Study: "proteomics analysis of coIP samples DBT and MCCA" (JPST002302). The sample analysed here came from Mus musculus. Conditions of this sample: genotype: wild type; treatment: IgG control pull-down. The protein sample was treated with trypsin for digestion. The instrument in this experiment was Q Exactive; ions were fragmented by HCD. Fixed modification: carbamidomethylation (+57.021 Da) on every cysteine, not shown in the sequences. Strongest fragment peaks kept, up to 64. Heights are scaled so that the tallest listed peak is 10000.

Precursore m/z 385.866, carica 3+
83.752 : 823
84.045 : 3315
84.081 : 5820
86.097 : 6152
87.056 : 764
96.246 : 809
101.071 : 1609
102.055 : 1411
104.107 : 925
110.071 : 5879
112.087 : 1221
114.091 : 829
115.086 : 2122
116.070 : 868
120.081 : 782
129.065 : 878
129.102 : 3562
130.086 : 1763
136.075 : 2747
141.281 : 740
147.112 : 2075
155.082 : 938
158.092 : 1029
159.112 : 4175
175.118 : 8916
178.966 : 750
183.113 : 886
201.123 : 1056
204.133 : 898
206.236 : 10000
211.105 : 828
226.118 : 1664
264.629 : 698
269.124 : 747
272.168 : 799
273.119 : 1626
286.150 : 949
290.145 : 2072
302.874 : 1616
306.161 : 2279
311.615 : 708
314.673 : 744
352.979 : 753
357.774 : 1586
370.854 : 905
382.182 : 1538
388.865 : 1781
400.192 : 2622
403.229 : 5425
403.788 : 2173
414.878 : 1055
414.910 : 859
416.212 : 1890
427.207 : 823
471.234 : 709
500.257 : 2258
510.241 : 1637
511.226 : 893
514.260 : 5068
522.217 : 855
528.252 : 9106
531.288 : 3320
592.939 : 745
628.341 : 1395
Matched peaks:
175.118: y1 +R
290.145: y2 +D
403.229: y3 +I
531.288: y4 +Q
628.341: y5 +P
314.673: y5++
286.150: b2 +ER
400.192: b3 +N
471.234: b4 +A
528.252: b5 +G
264.629: b5++
158.092: y1-NH3
273.119: y2-NH3
514.260: y4-NH3
306.161: y5-NH3++
427.207: y8-NH3++
269.124: b2-NH3
382.182: b3-H2O
510.241: b5-H2O
511.226: b5-NH3
102.055: a1
500.257: a5
129.065: internal AG
155.082: internal GP
226.118: internal PQ
84.045: imm(E-H2O)
86.097: imm(L/I)
87.056: imm(N)
101.071: imm(Q)
112.087: imm(R-NH3)
Proposed peptide: ERNAGPQIDR (99%)
Modified residues: none | Elemental formula: C46H78N18O17 | Calculated mass: 1154.5792 Da | Bond coverage: 8 of 9 | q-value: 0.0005 | Protein match: Glycogen debranching enzyme (Agl, F8VPN4) | Protein's organism: Mus musculus | Neutral mass: 1154.576 Da | Residues whose order the peaks leave open: E1-R2